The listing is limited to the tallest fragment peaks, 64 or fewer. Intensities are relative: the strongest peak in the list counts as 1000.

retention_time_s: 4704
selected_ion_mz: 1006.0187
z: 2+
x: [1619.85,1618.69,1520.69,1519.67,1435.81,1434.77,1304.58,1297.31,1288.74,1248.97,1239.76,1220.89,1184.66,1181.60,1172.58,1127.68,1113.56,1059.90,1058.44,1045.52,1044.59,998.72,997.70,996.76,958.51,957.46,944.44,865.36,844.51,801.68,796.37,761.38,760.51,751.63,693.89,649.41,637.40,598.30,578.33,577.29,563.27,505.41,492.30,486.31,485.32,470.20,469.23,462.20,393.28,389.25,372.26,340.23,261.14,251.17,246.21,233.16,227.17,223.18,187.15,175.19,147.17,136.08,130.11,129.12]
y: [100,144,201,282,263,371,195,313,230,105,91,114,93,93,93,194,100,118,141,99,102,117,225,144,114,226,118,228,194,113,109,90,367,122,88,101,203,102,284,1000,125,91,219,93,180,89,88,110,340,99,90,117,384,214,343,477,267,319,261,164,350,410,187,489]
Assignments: y1 +K at 147.17; y2 +V at 246.21; y3 +F at 393.28; y4 +V at 492.30; y13 at 1434.77; b4 at 462.20; b5 +D at 577.29; b8 +PGL at 844.51; b9 +L at 957.46; b10 +T at 1058.44; b11 +N at 1172.58; b12^2 +T at 637.40; b14 +MD at 1519.67; b14^2 at 760.51; y1-18 at 129.12; b5 M+1 at 578.33; b9 M+1 at 958.51; y13 M+1 at 1435.81; b14 M+1 at 1520.69
Top hit: AFRSDPGLLTNTMDVFVK 0.99
Chemical formula: C90H143N23O27S | Calculated mass: 2010.0244 Da | Error: -0.8 ppm | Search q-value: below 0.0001 | Protein: DNA-dependent protein kinase catalytic subunit (PRKDC, P78527) | Neutral mass: 2010.023 Da | Stretches of unproven order: A1-S4, P6-L8, M13-D14

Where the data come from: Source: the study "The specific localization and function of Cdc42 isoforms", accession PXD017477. The sample derives from Homo sapiens. Experimental condition: strain: HEK; material: cell lysate; extract: GFP-Trap immunoprecipitation, on-bead trypsin/LysC digest; time: 2 days after transfection. For digestion, trypsin was used. The instrument was Orbitrap Fusion, and the fragmentation method was HCD. Expect fragment mass errors of up to 0.5 m/z.